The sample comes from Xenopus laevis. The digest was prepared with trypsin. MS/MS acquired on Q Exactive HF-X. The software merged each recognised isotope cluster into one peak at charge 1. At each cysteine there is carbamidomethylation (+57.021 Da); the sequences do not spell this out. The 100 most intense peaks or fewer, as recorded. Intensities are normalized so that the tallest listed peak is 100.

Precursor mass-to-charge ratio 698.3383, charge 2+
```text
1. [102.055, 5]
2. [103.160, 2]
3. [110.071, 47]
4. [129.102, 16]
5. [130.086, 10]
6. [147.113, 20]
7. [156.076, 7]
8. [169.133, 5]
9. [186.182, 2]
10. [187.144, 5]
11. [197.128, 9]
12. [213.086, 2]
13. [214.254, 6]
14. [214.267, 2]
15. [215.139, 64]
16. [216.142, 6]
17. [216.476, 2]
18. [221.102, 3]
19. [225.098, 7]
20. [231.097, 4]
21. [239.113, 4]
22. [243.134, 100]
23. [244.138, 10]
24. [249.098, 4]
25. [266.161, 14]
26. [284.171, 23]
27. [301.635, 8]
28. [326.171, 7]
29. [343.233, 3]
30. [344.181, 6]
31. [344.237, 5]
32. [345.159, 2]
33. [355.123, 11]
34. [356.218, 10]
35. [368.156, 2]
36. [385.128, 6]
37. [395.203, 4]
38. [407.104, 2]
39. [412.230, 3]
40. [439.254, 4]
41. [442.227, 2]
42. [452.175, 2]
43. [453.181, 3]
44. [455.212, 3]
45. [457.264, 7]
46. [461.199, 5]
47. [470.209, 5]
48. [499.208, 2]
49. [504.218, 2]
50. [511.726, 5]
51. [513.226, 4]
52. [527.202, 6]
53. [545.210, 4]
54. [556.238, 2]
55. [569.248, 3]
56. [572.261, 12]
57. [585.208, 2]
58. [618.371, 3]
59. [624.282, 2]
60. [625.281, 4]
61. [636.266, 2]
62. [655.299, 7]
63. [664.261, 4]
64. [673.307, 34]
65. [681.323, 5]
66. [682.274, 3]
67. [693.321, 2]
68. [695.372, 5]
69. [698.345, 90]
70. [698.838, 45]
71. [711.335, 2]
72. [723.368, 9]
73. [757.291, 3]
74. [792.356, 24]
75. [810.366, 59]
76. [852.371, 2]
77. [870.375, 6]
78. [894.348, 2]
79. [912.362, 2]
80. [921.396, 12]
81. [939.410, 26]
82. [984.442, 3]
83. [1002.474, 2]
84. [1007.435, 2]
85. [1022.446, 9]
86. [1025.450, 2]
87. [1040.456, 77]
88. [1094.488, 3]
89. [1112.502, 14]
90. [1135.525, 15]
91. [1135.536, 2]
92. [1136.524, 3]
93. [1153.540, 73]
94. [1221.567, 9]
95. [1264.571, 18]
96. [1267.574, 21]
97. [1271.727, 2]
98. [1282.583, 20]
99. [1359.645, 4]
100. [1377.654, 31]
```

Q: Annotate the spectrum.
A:
| m/z | ion |
|---|---|
| 147.113 | y1 |
| 284.171 | y2 |
| 412.230 | y3 |
| 572.261 | y4 |
| 673.307 | y5 |
| 810.366 | y6 |
| 939.410 | y7 |
| 470.209 | y7^2 |
| 1040.456 | y8 |
| 1153.540 | y9 |
| 1282.583 | y10 |
| 243.134 | b2 |
| 356.218 | b3 |
| 457.264 | b4 |
| 723.368 | b6 |
| 984.442 | b8 |
| 1112.502 | b9 |
| 625.281 | b10^2 |
| 129.102 | y1-H2O |
| 130.086 | y1-NH3 |
| 266.161 | y2-H2O |
| 395.203 | y3-NH3 |
| 655.299 | y5-H2O |
| 792.356 | y6-H2O |
| 921.396 | y7-H2O |
| 461.199 | y7-H2O^2 |
| 1022.446 | y8-H2O |
| 511.726 | y8-H2O^2 |
| 1135.536 | y9-H2O |
| 1264.571 | y10-H2O |
| 439.254 | b4-H2O |
| 1094.488 | b9-H2O |
| 215.139 | a2 |
| 695.372 | a6 |
| 213.086 | internal-TE-H2O |
| 221.102 | internal-HT-H2O |
| 231.097 | internal-TE |
| 239.113 | internal-HT |
| 326.171 | internal-ELT-H2O |
| 344.181 | internal-ELT |
| 368.156 | internal-TEH |
| 527.202 | internal-HTCQ |
| 102.055 | immonium E |
| 110.071 | immonium H |
| 216.142 | a2 iso1 |
| 244.138 | b2 iso1 |

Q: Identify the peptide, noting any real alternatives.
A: LELTEHTCQHK
Estimated probability: 0.99

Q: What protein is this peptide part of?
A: Albumin B (alb-b, P14872), residues 281 to 291 (not unique: other genes encoding it, 2).

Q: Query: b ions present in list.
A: b2, b3, b4, b6, b8, b9 and b10.

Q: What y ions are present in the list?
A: y1, y2, y3, y4, y5, y6, y7, y8, y9 and y10.